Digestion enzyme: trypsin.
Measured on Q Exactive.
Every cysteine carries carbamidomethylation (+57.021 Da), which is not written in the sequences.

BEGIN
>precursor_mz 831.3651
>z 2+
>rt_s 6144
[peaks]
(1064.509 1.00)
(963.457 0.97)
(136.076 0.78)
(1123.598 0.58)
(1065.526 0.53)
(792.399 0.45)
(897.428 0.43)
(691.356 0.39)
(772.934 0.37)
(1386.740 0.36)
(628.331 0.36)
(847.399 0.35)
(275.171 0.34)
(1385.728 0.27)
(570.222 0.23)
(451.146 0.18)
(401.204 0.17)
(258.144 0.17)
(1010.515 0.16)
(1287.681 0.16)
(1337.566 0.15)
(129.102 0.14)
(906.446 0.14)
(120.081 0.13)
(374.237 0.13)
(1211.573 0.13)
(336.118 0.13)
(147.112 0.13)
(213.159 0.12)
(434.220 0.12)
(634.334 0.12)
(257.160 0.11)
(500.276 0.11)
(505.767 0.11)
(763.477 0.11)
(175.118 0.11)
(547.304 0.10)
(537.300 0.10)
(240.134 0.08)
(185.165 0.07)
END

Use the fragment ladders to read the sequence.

With a charge of 2+, the precursor at m/z 831.3651 amounts to 1660.716 Da as a neutral molecule.

y ions read from the C-terminal end; the starting point is water plus a proton (19.018):
y1 175.118: +156.100 = R
y3 434.220: +259.102 = a mass that would fit C(+57.02) + V, or M + Q
y4 547.304: +113.084 = L/I
y5 634.334: +87.030 = S
y6 691.356: +57.022 = G
y7 792.399: +101.043 = T
y8 906.446: +114.047 = N
y9 963.457: +57.011 = G
y10 1064.509: +101.052 = T
y11 1211.573: +147.064 = F
Subtract the last y ion from the whole peptide (MH+): 450.15 = an unread stretch

b series, N-terminal end first, starting from the mass of a proton (1.007):
b 336.118: +335.111 = an unread stretch
b 451.146: +115.028 = D

These singly charged ions give only part of the sequence: (335.111 Da)DFTGNTGSL(259.102 Da)R. Leu and Ile weigh the same, so both are written L.

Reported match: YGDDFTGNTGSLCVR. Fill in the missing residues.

- YGD: calculated 335.112, observed 335.111
- C(cam)V: calculated 259.099, observed 259.102
The whole peptide comes to 1660.715 Da, against 1660.716 measured.

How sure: confident, 99%
Peak labels: {"1064.509": "y10", "963.457": "y9", "136.076": "immonium Y", "792.399": "y7", "691.356": "y6", "451.146": "b4", "258.144": "int. GSL", "906.446": "y8", "120.081": "immonium F", "1211.573": "y11", "336.118": "b3", "434.220": "y3", "634.334": "y5", "257.160": "y2-NH3", "175.118": "y1", "547.304": "y4", "240.134": "int. GSL-H2O"}